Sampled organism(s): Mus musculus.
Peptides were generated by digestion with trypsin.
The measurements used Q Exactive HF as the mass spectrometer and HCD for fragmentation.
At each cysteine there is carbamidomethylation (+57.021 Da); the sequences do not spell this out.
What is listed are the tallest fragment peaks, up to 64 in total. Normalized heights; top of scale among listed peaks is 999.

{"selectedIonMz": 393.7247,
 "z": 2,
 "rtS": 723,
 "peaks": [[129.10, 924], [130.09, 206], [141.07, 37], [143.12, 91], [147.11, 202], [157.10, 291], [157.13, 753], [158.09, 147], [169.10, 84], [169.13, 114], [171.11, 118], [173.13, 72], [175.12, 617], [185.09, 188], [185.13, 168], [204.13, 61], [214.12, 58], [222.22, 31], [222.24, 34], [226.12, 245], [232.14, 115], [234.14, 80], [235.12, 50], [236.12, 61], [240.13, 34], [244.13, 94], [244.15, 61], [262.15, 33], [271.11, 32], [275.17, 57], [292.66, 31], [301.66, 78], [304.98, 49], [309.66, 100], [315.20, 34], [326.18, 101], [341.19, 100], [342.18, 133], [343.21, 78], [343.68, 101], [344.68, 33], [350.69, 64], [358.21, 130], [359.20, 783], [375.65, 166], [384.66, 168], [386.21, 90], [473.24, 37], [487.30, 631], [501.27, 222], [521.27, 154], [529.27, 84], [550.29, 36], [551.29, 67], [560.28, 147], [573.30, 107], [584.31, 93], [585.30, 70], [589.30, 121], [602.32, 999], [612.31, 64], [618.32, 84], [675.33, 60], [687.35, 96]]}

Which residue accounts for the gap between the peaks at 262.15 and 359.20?
Delta = 97.05; match: proline (P) (residue mass 97.05).

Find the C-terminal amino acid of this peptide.
That is arginine (R).

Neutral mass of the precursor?
The calculation (m/z − 1.00728) × 2 returns 785.435 Da.

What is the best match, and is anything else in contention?
ALDKPSR
Match confidence: 99%
Lower-ranked matches: none

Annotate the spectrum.
internal PS-CO	157.10
a(2)	157.13
y(1)-NH3	158.09
y(1)	175.12
internal PS	185.09
b(2)	185.13
internal DK	244.13
y(4) 2+	244.15
y(2)	262.15
y(5)-H2O 2+	292.66
y(5) 2+	301.66
y(3)-H2O	341.19
y(3)-NH3	342.18
y(6) 2+	358.21
y(3)	359.20
y(4)	487.30
y(5)-H2O	584.31
y(5)-NH3	585.30
y(5)	602.32

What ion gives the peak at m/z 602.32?
The ion y(5) accounts for m/z 602.32: the last 5 residues (DKPSR), charge 1+.

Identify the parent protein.
Periphilin-1 (Pphln1, Q8K2H1), residues 231 to 237.

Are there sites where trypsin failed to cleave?
No missed sites.